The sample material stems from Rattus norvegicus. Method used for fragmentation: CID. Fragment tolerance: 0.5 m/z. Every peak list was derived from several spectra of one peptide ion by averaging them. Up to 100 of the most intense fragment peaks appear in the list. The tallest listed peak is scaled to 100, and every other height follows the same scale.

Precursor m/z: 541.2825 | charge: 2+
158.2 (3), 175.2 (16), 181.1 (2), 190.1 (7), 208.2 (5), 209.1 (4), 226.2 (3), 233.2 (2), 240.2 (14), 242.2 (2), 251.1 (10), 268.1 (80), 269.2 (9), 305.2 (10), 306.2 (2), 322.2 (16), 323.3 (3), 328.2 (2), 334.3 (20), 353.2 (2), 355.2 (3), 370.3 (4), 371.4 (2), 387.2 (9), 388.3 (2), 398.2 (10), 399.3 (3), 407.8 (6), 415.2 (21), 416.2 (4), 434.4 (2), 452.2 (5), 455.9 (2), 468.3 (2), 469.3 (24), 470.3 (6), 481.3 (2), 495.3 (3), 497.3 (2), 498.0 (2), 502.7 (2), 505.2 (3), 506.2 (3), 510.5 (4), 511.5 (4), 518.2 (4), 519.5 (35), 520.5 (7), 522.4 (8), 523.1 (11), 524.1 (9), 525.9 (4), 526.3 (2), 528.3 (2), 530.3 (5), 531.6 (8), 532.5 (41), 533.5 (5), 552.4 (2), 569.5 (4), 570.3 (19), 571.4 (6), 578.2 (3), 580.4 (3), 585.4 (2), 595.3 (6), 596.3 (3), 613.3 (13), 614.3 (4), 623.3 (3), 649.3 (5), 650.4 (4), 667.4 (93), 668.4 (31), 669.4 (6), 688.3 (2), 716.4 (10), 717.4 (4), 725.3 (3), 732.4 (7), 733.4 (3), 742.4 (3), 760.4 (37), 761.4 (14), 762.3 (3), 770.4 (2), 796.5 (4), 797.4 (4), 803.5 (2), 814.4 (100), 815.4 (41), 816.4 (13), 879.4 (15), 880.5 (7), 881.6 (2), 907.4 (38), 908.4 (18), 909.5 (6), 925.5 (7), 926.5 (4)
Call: Q[-17.0265]RFPTFFR (99%)
Formula: C53H72N14O11 | Calculated mass: 1080.5505 Da | Protein: Gamma-aminobutyric acid type B receptor subunit 1 (Gabbr1, Q9Z0U4) | Residues: 277-284 | Organism: Rattus norvegicus | Order taken from the database: Q1-R2
Explained peaks:
* 814.4 = y6
* 667.4 = y5
* 268.1 = b2
* 815.4 = y6 isotope
* 532.5 = parent-H2O²⁺
* 907.4 = b7
* 760.4 = b6
* 668.4 = y5 isotope
* 469.3 = y3
* 415.2 = b3
* 334.3 = y5²⁺
* 570.3 = y4
* 908.4 = b7 isotope
* 322.2 = y2
* 175.2 = y1
* 879.4 = a7
* 240.2 = a2
* 761.4 = b6 isotope
* 613.3 = b5
* 251.1 = b2-NH3
* 305.2 = y2-NH3
* 398.2 = b3-NH3
* 387.2 = a3
* 470.3 = y3 isotope
* 571.4 = y4 isotope
* 595.3 = b5-H2O
* 649.3 = y5-H2O
* 452.2 = y3-NH3
* 416.2 = b3 isotope
* 796.5 = y6-H2O
* 614.3 = b5 isotope
* 399.3 = b3-NH3 isotope
* 495.3 = b4-NH3
* 742.4 = b6-H2O